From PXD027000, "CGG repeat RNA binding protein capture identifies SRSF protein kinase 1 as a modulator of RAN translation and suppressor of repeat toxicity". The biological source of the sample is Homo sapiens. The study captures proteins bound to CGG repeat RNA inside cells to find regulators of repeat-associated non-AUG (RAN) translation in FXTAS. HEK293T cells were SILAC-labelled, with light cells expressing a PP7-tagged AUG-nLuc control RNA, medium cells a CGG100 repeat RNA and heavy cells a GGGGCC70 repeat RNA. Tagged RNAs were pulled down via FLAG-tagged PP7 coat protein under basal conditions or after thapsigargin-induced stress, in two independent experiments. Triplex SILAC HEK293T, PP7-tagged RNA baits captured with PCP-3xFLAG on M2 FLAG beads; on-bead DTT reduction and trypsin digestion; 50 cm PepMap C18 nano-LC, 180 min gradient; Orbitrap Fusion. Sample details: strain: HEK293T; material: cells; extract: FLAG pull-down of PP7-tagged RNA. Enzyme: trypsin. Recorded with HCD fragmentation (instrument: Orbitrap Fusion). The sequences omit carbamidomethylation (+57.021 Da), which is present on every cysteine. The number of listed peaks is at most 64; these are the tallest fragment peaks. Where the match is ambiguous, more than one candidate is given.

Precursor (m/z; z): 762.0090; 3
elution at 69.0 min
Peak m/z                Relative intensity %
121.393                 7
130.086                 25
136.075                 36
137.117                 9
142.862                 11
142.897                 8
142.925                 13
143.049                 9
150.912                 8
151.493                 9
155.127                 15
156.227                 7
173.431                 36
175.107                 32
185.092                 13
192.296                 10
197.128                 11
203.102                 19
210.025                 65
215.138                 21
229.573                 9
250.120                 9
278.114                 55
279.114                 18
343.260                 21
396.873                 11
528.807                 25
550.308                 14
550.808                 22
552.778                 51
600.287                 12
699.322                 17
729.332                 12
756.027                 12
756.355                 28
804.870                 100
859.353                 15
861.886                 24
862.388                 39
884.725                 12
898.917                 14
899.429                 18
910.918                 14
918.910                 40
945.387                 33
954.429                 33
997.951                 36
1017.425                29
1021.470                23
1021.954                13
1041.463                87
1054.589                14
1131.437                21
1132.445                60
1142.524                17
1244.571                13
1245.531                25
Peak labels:
343.260,y2
862.388,y6
699.322,y10(2+)
804.870,y12(2+)
861.886,y13(2+)
918.910,y14(2+)
954.429,y15(2+)
997.951,y16(2+)
1041.463,y17(2+)
203.102,b2
185.092,b2-H2O
175.107,a2
136.075,immonium Y
Peptide: TTSSANNPNLMYQDECDR[Label:13C(6)]R[Label:13C(6)] [0.99]
Chemical formula: C77[13C]12H142N30O36S2
Intensity explained: 37%
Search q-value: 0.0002
From protein: Probable ATP-dependent RNA helicase DDX17 (DDX17, Q92841)
Precursor neutral mass: 2283.005 Da
Order taken from the database: P8-N9, L10-Q13, D14-D17